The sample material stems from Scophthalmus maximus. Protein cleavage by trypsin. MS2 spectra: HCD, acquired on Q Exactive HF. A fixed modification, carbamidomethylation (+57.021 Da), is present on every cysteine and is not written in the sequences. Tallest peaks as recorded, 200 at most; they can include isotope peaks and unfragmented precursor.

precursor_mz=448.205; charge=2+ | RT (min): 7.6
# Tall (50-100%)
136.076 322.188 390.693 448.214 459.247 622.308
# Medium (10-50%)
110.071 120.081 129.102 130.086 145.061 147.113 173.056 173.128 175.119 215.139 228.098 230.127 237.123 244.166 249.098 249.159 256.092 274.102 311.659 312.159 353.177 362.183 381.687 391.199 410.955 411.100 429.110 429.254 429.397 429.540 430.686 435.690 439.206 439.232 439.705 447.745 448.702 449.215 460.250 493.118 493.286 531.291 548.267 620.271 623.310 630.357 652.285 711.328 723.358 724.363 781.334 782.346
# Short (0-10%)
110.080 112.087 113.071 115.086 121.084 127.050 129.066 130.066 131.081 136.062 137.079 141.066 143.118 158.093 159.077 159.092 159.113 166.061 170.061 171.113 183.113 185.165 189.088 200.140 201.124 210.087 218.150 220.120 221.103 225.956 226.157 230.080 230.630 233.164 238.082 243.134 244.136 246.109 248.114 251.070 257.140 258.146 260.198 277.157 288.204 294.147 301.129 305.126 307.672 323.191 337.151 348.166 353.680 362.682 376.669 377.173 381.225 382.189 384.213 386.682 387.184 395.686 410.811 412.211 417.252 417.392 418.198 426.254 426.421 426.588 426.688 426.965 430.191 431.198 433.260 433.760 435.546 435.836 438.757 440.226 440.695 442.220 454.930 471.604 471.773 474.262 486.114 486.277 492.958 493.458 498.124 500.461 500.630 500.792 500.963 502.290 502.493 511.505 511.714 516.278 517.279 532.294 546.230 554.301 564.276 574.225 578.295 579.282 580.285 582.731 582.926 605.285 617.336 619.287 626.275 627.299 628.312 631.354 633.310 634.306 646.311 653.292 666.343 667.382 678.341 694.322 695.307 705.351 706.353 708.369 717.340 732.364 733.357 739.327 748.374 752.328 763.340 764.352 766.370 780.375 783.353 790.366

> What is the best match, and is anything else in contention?
DGTYHFR (99%)

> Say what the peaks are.
ion	m/z
imm. H	110.071
imm. R-NH3	112.087
imm. F	120.081
imm. F M+1	121.084
internal GT-CO	131.081
imm. Y	136.076
imm. Y M+1	137.079
internal GT-H2O	141.066
a2	145.061
y1-NH3	158.093
internal GT	159.077
b2	173.056
y1	175.119
a3	246.109
b3-H2O	256.092
b3	274.102
internal YH	301.129
y4²⁺	311.659
y4²⁺ M+1	312.159
y2	322.188
y2 M+1	323.191
y5-H2O²⁺	353.177
y5-H2O²⁺ M+1	353.680
y5²⁺	362.183
y5²⁺ M+1	362.682
y6-H2O²⁺	381.687
y6-H2O²⁺ M+1	382.189
y6²⁺	390.693
y3-NH3	442.220
y3	459.247
y3 M+1	460.250
a5	546.230
b5	574.225
y4-NH3	605.285
y4	622.308
y4 M+1	623.310
y5-H2O	705.351
y5	723.358
y5 M+1	724.363
y6	780.375

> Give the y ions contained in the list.
y1, y2, y3, y4, y5 and y6.

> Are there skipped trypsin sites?
No missed sites.

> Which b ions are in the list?
b2, b3 and b5.

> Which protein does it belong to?
alanine transaminase (gpt, A0A8D3CJI2), residues 631 to 637; number of other genes with the same peptide: 2.